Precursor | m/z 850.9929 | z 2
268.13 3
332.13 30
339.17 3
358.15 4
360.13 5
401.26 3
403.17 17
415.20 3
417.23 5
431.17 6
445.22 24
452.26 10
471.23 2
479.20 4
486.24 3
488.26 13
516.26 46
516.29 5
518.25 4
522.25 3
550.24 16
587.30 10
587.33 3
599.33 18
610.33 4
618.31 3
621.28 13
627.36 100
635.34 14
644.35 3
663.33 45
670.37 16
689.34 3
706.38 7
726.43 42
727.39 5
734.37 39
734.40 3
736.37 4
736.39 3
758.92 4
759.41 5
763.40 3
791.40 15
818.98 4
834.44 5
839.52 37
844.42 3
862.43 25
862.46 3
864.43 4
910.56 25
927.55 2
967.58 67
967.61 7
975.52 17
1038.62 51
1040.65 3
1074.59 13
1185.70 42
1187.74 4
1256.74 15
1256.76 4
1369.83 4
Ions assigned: y5 = 627.36; y9 = 967.58; y10 = 1038.62; b6 = 663.33; y11 = 1185.70; y6 = 726.43; y7 = 839.52; y8 = 910.56; b10 = 975.52; b8 = 791.40; y12 = 1256.74; b11 = 1074.59; y14++ isotope = 759.41; a9 = 834.44; b5 = 516.29; parent-CH4SO++ = 818.98; y13 = 1369.83; y14++ = 758.92; b9-H2O = 844.42; a8 = 763.40; b9 = 862.46; b7 = 734.40
Potential peptides:
  LAM[+15.9949]LAFAGALVPELLR (confidence 99%)
Modified residues: oxidation on M3; Theoretical neutral mass: 1699.9695 Da; Error: +1.0 ppm; Bonds covered: 10 of 15; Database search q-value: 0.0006; Precursor neutral mass: 1699.971 Da

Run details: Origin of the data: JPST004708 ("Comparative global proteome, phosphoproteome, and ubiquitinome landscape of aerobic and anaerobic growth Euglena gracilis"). The material is from Euglena gracilis. The sample: strain: NIES-48; material: cells; treatment: anaerobic (sealed, dark, no shaking, 2 days); medium: nitrogen-free modified Cramer-Myers medium pH 3.5; extract: K-epsilon-GG ubiquitin remnant peptide enrichment; method: timsTOF HT, 60 min gradient, DDA. Digestion protease: trypsin.